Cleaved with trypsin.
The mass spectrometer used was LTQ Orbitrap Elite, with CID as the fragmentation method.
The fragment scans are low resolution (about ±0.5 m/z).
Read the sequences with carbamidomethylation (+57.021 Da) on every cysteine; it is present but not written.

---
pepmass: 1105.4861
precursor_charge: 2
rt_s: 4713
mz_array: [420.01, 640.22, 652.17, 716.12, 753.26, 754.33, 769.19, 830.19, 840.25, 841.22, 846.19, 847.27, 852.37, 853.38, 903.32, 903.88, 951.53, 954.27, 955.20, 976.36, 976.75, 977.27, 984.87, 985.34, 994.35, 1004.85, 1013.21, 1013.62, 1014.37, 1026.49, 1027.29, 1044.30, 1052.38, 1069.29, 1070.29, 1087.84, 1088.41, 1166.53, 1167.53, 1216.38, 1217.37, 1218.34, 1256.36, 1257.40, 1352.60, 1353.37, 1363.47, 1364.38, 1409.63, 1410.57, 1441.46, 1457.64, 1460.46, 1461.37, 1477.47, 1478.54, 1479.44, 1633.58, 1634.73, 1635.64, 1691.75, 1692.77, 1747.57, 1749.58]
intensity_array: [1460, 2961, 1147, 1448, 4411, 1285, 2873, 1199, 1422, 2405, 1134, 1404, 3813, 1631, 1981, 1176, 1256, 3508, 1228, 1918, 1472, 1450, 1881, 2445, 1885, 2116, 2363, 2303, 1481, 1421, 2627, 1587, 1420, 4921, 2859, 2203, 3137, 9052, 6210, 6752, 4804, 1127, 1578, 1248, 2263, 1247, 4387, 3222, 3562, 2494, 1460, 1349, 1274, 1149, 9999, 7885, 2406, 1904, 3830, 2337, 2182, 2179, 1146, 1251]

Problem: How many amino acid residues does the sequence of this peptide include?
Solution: Residue count: 20.

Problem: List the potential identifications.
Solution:
* LAYDNGVNFFDNAEGYESGK (99%)

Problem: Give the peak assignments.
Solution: 420.01 (y4); 640.22 (y6); 769.19 (y7); 840.25 (y8); 954.27 (y9); 1069.29 (y10); 1216.38 (y11); 1363.47 (y12); 1477.47 (y13); 1633.58 (y15); 1747.57 (y16); 1013.21 (y18^2+); 847.27 (b8); 994.35 (b9); 1256.36 (b11); 1441.46 (b13); 1460.46 (y13-17); 716.12 (b7-17); 830.19 (b8-17); 976.36 (b9-18); 955.20 (y9 isotope); 1070.29 (y10 isotope); 1217.37 (y11 isotope); 1257.40 (b11 isotope); 1364.38 (y12 isotope); 1461.37 (y13-17 isotope); 1478.54 (y13 isotope)